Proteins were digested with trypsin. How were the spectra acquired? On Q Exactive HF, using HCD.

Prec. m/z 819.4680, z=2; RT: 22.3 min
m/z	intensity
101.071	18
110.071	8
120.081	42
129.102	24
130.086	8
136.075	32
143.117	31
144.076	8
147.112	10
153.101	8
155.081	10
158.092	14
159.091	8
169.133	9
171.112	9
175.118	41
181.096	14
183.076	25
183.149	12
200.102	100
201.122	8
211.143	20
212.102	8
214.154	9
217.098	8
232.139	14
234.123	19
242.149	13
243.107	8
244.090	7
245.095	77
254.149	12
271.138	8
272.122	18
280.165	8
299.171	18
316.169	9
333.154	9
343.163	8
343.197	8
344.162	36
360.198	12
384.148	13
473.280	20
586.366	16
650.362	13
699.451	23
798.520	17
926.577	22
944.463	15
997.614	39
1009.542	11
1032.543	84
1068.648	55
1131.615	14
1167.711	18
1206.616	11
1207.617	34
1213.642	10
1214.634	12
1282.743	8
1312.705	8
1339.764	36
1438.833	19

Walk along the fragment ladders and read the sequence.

Precursor (2+) at m/z 819.4680: neutral mass 1636.921 Da.

y ions: C-terminus first, starting mass water plus a proton (19.018):
y1 175.118: +156.100 = R
y2 232.139: +57.021 = G
y3 360.198: +128.059 = Q
y4 473.280: +113.082 = L/I
y5 586.366: +113.086 = L/I
y6 699.451: +113.085 = L/I
y7 798.520: +99.069 = V
y8 926.577: +128.057 = Q
y9 997.614: +71.037 = A
y10 1068.648: +71.034 = A
y11 1167.711: +99.063 = V
y12 1282.743: +115.032 = D
y13 1339.764: +57.021 = G
y14 1438.833: +99.069 = V
Subtracting the last y ion from MH+: 199.10 = perhaps A + Q (order unknown)

For the b series, read from the N-terminus and start from a proton (1.007):
b2 200.102: +199.095 = perhaps A + Q (order unknown)
b3 299.171: +99.069 = V

What the steps support is <gap 199.095>VGDVAAQVLLLQGR; they leave the rest open. I and L are not distinguished.

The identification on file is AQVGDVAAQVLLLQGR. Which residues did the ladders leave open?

Gap 199.095 -> AQ (199.096)
Total: 1636.926 Da calculated, 1636.921 Da from the precursor.

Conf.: 99%
Peak annotations: 175.118 y(1); 232.139 y(2); 360.198 y(3); 473.280 y(4); 586.366 y(5); 699.451 y(6); 798.520 y(7); 926.577 y(8); 997.614 y(9); 1068.648 y(10); 1167.711 y(11); 1282.743 y(12); 1339.764 y(13); 1438.833 y(14); 200.102 b(2); 299.171 b(3); 158.092 y(1)-NH3; 183.076 b(2)-NH3; 242.149 int(VAA); 271.138 int(AAQ); 272.122 int(VGD); 343.163 int(GDVA); 101.071 Q immonium